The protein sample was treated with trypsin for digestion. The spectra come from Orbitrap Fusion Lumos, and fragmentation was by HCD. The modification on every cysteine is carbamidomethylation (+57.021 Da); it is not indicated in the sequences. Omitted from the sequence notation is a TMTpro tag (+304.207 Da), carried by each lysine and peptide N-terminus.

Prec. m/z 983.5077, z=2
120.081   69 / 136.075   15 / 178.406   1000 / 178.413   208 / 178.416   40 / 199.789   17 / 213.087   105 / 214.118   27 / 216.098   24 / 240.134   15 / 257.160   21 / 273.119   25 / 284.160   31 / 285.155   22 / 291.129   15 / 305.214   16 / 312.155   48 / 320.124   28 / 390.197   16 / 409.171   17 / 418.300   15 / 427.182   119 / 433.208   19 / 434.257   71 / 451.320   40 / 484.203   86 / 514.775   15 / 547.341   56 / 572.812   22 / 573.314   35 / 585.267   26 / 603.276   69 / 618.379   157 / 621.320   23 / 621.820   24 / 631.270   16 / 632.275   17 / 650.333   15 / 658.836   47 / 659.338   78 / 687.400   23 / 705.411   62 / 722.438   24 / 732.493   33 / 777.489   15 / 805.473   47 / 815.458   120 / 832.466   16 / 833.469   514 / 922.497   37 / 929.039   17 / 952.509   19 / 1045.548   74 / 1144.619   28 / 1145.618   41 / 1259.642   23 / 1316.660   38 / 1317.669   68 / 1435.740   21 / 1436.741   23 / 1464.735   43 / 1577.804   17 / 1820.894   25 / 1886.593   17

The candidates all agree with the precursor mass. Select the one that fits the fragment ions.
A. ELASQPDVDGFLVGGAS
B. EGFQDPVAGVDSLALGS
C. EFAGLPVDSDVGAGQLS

The answer is A.

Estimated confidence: 0.99
What each peak is:
m/z 291.129: y4
m/z 390.197: y5
m/z 434.257: b1
m/z 547.341: b2
m/z 618.379: b3
m/z 705.411: b4
m/z 833.469: b5
m/z 1045.548: b7
m/z 1144.619: b8
m/z 1259.642: b9
m/z 1316.660: b10
m/z 216.098: y3-H2O
m/z 273.119: y4-H2O
m/z 687.400: b4-H2O
m/z 815.458: b5-H2O
m/z 805.473: a5
m/z 214.118: int. VGG
m/z 285.155: int. VGGA
m/z 312.155: int. PDV
m/z 320.124: int. DGF
m/z 427.182: int. PDVD
m/z 433.208: int. DGFL
m/z 484.203: int. PDVDG
m/z 631.270: int. PDVDGF
m/z 120.081: imm F
m/z 305.214: tag ion